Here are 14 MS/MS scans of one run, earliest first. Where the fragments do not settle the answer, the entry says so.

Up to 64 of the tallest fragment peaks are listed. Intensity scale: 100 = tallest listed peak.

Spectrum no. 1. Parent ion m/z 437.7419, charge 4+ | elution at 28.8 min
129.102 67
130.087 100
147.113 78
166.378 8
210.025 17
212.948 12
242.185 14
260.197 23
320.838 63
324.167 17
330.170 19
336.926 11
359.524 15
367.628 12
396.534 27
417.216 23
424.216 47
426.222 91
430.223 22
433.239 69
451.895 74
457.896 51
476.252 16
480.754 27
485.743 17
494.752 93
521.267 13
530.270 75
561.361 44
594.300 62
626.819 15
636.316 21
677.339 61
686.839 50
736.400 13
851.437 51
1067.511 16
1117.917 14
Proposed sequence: HTLRVEDHAQTTVIK (confident)
Calculated mass: 1746.9377 Da | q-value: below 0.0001 | Residues the ladder does not order: H1-D7, T12-V13
Fragment annotation: 129.102 (y1-H2O), 130.087 (y1-NH3), 147.113 (y1), 242.185 (y2-H2O), 260.197 (y2), 330.170 (b8^3), 396.534 (b10^3), 417.216 (b7-H2O^2), 426.222 (b7^2), 430.223 (b11^3), 433.239 (parent-H2O^4), 485.743 (b8-H2O^2), 494.752 (b8^2), 521.267 (b9-H2O^2), 530.270 (b9^2), 561.361 (y5), 594.300 (b10^2), 636.316 (b11-NH3^2), 686.839 (b12-NH3^2), 851.437 (b7)

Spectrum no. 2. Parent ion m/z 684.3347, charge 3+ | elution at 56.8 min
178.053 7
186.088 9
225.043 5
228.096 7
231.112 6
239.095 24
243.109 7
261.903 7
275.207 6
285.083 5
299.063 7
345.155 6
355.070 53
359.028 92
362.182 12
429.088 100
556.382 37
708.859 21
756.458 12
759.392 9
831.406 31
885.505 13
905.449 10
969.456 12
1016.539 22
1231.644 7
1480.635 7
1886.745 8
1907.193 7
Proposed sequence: GAGGFGSTGQNTMEAEPALKK (confident)
Calculated mass: 2049.9790 Da | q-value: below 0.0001 | Residues the ladder does not order: G1-G3, G6-S7, G9-Q10, N11-T12, A15-E16, P17-L19
Fragment annotation: 186.088 (b3), 243.109 (b4), 275.207 (y2), 556.382 (y5), 708.859 (y13^2), 756.458 (y7), 759.392 (y14^2), 831.406 (y16^2), 885.505 (y8), 1016.539 (y9), 1231.644 (y11)

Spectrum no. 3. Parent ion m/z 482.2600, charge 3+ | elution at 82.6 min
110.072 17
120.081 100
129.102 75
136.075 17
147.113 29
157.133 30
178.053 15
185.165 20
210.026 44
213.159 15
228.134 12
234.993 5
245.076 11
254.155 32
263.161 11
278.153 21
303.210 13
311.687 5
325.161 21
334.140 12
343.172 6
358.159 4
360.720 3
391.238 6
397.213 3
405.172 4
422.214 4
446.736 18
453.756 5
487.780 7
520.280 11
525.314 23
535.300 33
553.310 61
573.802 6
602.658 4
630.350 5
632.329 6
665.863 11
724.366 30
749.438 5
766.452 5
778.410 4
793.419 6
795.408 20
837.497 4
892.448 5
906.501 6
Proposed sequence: EGRPIPAGFEIMK (confident)
Calculated mass: 1443.7544 Da | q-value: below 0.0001 | Residues the ladder does not order: E1-R3, P4-I5, G8-F9
Fragment annotation: 120.081 (immonium F), 129.102 (y1-H2O), 147.113 (y1), 278.153 (y2), 325.161 (b3-H2O), 334.140 (int. GFE), 343.172 (b3), 391.238 (y3), 422.214 (b4-H2O), 446.736 (y8^2), 520.280 (y4), 525.314 (a5), 535.300 (b5-H2O), 553.310 (b5), 724.366 (y6), 795.408 (y7)

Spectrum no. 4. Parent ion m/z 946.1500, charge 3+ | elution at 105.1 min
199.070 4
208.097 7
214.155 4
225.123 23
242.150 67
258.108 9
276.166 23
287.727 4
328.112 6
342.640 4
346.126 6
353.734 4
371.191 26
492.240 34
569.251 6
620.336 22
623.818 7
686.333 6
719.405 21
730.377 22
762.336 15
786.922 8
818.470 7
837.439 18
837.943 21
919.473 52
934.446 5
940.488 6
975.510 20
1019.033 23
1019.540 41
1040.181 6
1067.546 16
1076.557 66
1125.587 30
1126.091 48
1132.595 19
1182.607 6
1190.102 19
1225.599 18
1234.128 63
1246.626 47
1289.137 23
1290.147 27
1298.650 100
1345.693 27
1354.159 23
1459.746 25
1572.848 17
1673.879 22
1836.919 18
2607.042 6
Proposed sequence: LQESEVNSIYTLNVNGQEVVKSETR (confident)
Calculated mass: 2835.4250 Da | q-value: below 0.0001 | Residues the ladder does not order: L1-Q2, G16-E18, S22-E23, T24-R25
Fragment annotation: 214.155 (a2), 225.123 (b2-NH3), 242.150 (b2), 258.108 (int. QE), 276.166 (y2), 328.112 (int. ESE-H2O), 346.126 (int. ESE), 371.191 (b3), 492.240 (y4), 569.251 (b5-H2O), 620.336 (y5), 623.818 (y11^2), 686.333 (b6), 719.405 (y6), 730.377 (y13^2), 786.922 (y14^2), 818.470 (y7), 837.439 (y15^2), 837.943 (y15^2 13C), 975.510 (y17^2), 1019.033 (y18^2), 1019.540 (y18^2 13C), 1067.546 (y19-NH3^2), 1125.587 (y20^2), 1126.091 (y20^2 13C), 1132.595 (y10), 1190.102 (y21^2), 1246.626 (y11), 1289.137 (y23-H2O^2), 1345.693 (y12), 1459.746 (y13), 1572.848 (y14), 1673.879 (y15), 1836.919 (y16)

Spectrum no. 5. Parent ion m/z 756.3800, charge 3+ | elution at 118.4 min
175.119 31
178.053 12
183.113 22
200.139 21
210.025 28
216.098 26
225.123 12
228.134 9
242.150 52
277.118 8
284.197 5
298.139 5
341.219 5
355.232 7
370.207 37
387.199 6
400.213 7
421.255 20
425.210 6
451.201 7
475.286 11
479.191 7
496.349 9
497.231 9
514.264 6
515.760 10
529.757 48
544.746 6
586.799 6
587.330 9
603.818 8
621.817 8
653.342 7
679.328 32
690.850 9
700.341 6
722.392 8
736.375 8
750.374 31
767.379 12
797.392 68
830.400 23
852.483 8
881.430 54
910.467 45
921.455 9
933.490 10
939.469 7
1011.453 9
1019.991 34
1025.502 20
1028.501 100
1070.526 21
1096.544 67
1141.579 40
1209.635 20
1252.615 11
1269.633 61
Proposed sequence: KTFEMGLNHIADLPFSQYR (confident)
Calculated mass: 2266.1205 Da | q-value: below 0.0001 | Residues the ladder does not order: K1-E4, M5-N8, F15-Y18
Fragment annotation: 175.119 (y1), 529.757 (b9^2), 621.817 (b11^2), 679.328 (b12^2), 700.341 (y5), 750.374 (parent-H2O^3), 797.392 (y6), 881.430 (y15^2), 910.467 (y7), 921.455 (b8), 1025.502 (y8), 1096.544 (y9), 1209.635 (y10)
Another precursor seems to contribute: LQQLFNNTMFVR [z=2] - 242.150 (b2), 370.207 (b3), 421.255 (y3), 653.342 (y5), 1028.501 (y8), 1141.579 (y9), 1269.633 (y10)

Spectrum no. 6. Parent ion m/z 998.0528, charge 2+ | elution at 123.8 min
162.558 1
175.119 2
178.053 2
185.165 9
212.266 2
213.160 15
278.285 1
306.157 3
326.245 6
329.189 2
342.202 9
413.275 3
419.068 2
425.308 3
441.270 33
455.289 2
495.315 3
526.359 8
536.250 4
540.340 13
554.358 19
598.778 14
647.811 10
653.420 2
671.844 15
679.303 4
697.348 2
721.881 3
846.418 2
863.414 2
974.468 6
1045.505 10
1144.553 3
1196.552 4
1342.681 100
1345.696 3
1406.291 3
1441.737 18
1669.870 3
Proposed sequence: LVLDIVPTVATTHVTEMR (confident)
Calculated mass: 1994.0870 Da | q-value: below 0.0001 | Residues the ladder does not order: L1-V2, P7-V9, T11-V14, T15-E16
Fragment annotation: 175.119 (y1), 185.165 (a2), 213.160 (b2), 306.157 (y2), 326.245 (b3), 342.202 (int. LDI), 413.275 (a4), 441.270 (b4), 526.359 (a5), 536.250 (y4), 554.358 (b5), 653.420 (b6), 671.844 (y12^2), 974.468 (y8), 1045.505 (y9), 1342.681 (y12), 1441.737 (y13), 1669.870 (y15)

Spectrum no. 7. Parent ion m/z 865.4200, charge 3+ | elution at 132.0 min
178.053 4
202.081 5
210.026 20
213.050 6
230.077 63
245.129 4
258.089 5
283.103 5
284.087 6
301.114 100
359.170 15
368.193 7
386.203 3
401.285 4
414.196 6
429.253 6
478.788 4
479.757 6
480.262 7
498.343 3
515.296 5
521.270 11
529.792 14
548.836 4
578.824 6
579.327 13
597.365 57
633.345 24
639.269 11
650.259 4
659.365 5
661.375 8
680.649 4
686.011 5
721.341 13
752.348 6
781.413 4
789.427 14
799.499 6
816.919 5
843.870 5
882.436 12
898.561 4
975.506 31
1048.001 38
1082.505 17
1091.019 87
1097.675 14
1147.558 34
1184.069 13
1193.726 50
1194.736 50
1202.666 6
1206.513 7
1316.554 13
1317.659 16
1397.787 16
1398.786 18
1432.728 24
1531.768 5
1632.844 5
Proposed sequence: NDAISGGSEMTVDDKVWQMELIR (probable)
Calculated mass: 2593.2152 Da | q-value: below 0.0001 | Residues the ladder does not order: N1-D2, S5-E9, K15-V16, M19-E20, L21-R23
Fragment annotation: 202.081 (a2), 213.050 (b2-NH3), 230.077 (b2), 283.103 (b3-H2O), 284.087 (b3-NH3), 301.114 (b3), 386.203 (a4), 401.285 (y3), 414.196 (b4), 661.375 (y5), 789.427 (y6), 816.919 (y13^2), 882.436 (y14^2), 975.506 (y7), 1082.505 (y19-NH3^2), 1091.019 (y19^2), 1147.558 (y20^2), 1202.666 (y9), 1432.728 (y11), 1531.768 (y12), 1632.844 (y13)

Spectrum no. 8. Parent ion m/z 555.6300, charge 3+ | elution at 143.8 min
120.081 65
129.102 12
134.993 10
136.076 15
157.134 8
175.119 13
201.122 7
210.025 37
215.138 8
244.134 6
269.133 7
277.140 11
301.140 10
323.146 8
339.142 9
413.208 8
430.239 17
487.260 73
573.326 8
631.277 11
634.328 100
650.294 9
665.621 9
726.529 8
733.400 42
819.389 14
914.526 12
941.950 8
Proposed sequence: ELYDAGVALVFGPGTR (probable)
Calculated mass: 1663.8570 Da | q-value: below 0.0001 | Residues the ladder does not order: E1-A8, P13-T15
Fragment annotation: 120.081 (immonium F), 136.076 (immonium Y), 175.119 (y1), 215.138 (a2), 244.134 (y5^2), 413.208 (y4-NH3), 430.239 (y4), 487.260 (y5), 631.277 (b6-H2O), 634.328 (y6), 733.400 (y7), 819.389 (b8)

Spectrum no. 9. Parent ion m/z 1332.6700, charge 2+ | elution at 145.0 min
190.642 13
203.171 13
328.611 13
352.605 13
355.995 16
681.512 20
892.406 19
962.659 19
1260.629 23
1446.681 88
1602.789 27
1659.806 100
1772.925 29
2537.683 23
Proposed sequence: INVAYEAMIGGVGETSDEAGVVEVVR (possible)
Fragment annotation: 892.406 (b8), 1260.629 (y12), 1446.681 (y14), 1602.789 (y16), 1659.806 (y17), 1772.925 (y18)

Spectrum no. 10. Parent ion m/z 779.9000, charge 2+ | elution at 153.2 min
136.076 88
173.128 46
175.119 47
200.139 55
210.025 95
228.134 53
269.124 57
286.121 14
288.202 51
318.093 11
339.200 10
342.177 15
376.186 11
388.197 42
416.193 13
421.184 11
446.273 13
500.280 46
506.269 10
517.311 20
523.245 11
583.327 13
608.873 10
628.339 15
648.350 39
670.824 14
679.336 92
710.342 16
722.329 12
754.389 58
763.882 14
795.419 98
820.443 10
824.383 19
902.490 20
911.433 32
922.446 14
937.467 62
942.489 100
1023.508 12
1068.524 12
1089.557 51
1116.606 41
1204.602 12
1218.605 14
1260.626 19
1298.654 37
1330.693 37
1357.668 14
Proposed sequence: LFDFVLNYSDAVR (probable)
Calculated mass: 1557.7827 Da | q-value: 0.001 | Residues the ladder does not order: L1-F2, F4-V5, Y8-V12
Fragment annotation: 136.076 (immonium Y), 175.119 (y1), 376.186 (b3), 710.342 (y6), 824.383 (y7), 937.467 (y8), 1298.654 (y11)
Another precursor seems to contribute: SLPGNFFFMQTLR [z=2] - 288.202 (y2), 648.350 (y5), 795.419 (y6), 1089.557 (y8), 1357.668 (y11)

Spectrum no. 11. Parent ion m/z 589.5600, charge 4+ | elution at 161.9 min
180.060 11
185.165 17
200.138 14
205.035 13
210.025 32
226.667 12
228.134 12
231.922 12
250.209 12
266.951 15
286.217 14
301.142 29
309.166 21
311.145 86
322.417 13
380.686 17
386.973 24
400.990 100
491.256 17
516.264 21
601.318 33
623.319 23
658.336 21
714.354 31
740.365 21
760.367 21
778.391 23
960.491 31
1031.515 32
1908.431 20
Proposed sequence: AINLSEALVENGLASLHFTAER (probable)
Calculated mass: 2354.2230 Da | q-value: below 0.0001 | Residues the ladder does not order: A1-E10, G12-L13, S15-L16, F18-R22
Fragment annotation: 380.686 (y6^2), 516.264 (y9^2), 601.318 (y11^2), 623.319 (y5), 658.336 (y12^2), 714.354 (y13-NH3^2), 760.367 (y6), 960.491 (y8), 1031.515 (y9)

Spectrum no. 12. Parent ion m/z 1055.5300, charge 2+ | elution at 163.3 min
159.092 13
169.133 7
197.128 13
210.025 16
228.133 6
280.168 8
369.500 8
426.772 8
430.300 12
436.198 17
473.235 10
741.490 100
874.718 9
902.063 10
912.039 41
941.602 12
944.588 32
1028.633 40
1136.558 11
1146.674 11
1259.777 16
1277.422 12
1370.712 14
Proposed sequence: YGGWNGC(cam)TWSSIPTLGLLK (possible)
Fragment annotation: 159.092 (immonium W), 430.300 (y4), 741.490 (y7), 941.602 (y9), 1028.633 (y10)

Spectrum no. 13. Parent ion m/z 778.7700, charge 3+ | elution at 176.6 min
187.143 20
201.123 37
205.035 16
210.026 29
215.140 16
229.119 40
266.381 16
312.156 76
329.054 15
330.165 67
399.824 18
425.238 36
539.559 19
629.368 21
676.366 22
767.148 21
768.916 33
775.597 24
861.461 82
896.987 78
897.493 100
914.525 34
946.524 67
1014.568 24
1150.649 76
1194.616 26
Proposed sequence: DLTLVAWGTQVHVALEAAQLAK (probable)
Calculated mass: 2333.2743 Da | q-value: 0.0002 | Residues the ladder does not order: D1-L2, W7-V11, H12-V13, A14-K22
Fragment annotation: 187.143 (int. LT-CO), 201.123 (a2), 215.140 (int. LT), 229.119 (b2), 312.156 (b3-H2O), 330.165 (b3), 425.238 (b4-H2O), 861.461 (y16^2), 896.987 (y17^2), 897.493 (y9-NH3), 914.525 (y9), 946.524 (y18^2), 1150.649 (y11)

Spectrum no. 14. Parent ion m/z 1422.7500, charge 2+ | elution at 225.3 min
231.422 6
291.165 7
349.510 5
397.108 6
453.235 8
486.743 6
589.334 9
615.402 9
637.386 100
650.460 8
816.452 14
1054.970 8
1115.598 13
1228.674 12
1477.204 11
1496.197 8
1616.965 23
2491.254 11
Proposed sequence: QLDILADETLEEFVIDAIQVNAISGK (possible)
Fragment annotation: 291.165 (y3), 453.235 (b4-NH3), 589.334 (y6), 816.452 (y8), 1115.598 (y11), 1228.674 (y12)

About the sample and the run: Sample organism: Caenorhabditis elegans. Conditions of this sample: material: whole worms; extract: tryptic digest of worm lysate. Proteins were digested with trypsin. Data acquired on Q Exactive.